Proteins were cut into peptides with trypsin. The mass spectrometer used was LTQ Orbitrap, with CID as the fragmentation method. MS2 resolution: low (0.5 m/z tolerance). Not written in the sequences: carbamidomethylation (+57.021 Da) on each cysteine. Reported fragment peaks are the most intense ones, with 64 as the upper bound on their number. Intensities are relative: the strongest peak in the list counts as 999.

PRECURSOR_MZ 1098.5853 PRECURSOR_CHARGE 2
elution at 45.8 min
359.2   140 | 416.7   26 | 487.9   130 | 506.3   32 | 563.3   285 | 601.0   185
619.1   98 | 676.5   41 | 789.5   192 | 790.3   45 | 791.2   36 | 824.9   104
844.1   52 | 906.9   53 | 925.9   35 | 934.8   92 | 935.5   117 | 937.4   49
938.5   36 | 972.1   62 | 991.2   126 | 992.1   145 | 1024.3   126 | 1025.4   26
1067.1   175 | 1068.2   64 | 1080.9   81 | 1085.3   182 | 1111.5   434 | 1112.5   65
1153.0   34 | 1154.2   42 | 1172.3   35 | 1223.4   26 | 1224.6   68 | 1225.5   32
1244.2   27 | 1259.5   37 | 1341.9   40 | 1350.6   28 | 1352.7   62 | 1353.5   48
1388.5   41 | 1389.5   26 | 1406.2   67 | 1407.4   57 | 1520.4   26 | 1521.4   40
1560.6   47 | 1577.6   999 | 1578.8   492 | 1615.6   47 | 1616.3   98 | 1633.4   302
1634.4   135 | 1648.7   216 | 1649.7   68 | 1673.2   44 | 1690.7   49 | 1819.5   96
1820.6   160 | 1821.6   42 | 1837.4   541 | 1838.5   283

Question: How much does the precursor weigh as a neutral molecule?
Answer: The neutral mass is 2195.156 Da, from (m/z − 1.00728) × 2.

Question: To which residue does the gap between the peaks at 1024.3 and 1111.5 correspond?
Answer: The distance between the peaks is 87.2, which fits the residue mass of serine (S), 87.0.

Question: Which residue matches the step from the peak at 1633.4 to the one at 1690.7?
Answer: The gap equals 57.3 and corresponds to glycine (G), which has a residue mass of 57.0.

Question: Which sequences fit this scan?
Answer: LTIGYAPQQISSFNIGFPSR (0.99)

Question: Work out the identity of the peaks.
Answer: y3 = 359.2, y4 = 506.3, y5 = 563.3, b6-H2O = 601.0, b6 = 619.1, y14^2+ = 789.5, y15^2+ = 824.9, b8 = 844.1, y17^2+ = 934.8, y8 = 937.4, y8 isotope = 938.5, y18^2+ = 991.2, y9 = 1024.3, y9 isotope = 1025.4, b10 = 1085.3, y10 = 1111.5, y10 isotope = 1112.5, b11 = 1172.3, y11 = 1224.6, y11 isotope = 1225.5, b12 = 1259.5, y12 = 1352.7, y12 isotope = 1353.5, b13-H2O = 1388.5, y14-NH3 = 1560.6, y14 = 1577.6, b15-H2O = 1615.6, b15 = 1633.4, b15 isotope = 1634.4, y15 = 1648.7, y15 isotope = 1649.7, b16 = 1690.7, b17-NH3 = 1820.6, b17-NH3 isotope = 1821.6

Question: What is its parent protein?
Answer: Zinc transport system ATP-binding protein (C8U37_10355, A0A2T5IPB9), residues 72 to 91.

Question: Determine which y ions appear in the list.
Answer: y3, y4, y5, y8, y9, y10, y11, y12, y14, y15, y17 and y18.

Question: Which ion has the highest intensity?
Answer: The ion y14 accounts for m/z 1577.6: the last 14 residues (PQQISSFNIGFPSR), charge 1+.